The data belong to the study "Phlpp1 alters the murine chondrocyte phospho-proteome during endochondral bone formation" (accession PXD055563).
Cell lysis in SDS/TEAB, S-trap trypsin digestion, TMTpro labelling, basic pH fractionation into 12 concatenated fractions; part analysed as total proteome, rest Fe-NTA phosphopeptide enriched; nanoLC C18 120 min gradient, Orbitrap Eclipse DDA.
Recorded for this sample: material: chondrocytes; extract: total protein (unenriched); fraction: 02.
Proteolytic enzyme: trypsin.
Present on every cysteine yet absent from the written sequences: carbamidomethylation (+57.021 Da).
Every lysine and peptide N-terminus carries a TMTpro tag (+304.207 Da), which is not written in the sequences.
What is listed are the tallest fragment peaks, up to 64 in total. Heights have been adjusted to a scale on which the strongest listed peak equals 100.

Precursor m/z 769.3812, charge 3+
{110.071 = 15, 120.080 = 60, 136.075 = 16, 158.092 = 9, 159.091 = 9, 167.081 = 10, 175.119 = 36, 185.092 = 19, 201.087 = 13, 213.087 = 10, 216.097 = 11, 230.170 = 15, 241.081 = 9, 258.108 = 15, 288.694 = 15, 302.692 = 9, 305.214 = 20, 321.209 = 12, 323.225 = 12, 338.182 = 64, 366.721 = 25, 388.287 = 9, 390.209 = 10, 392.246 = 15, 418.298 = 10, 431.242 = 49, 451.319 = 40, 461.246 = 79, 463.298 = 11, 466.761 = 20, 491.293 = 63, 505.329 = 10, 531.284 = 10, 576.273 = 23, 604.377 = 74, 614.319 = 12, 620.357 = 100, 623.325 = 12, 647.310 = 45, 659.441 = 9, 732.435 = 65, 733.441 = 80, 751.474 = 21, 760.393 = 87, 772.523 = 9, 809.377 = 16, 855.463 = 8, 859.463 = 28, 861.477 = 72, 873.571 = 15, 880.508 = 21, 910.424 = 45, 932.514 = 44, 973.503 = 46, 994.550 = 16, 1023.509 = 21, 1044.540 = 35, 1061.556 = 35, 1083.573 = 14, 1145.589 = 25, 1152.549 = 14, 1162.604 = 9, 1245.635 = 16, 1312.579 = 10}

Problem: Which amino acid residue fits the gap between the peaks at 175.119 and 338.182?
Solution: The peaks are 163.063 apart, matching tyrosine (Y) with residue mass 163.063.

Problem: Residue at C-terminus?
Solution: R = arginine.

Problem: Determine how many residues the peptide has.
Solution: A total of 16 residues.

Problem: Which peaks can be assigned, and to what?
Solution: 120.080 immonium F, 136.075 immonium Y, 158.092 y1-NH3, 175.119 y1, 305.214 cleaved tag, 338.182 y2, 392.246 b1, 505.329 b2, 620.357 b3, 733.441 b4, 809.377 y6, 880.508 b5, 910.424 y7, 994.550 b6, 1023.509 y8, 1152.549 y9, 1312.579 y10

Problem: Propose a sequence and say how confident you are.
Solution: SLDLFNCEITNLEDYR (confidence 0.99)
Another precursor seems to contribute: WLQEAETTANVLADASQR/3 at m/z 769.73, with 390.209 y3, 461.246 y4, 576.273 y5, 604.377 b2, 647.310 y6, 732.435 b3, 760.393 y7, 859.463 y8, 861.477 b4, 932.514 b5, 973.503 y9, 1044.540 y10, 1061.556 b6, 1145.589 y11, 1162.604 b7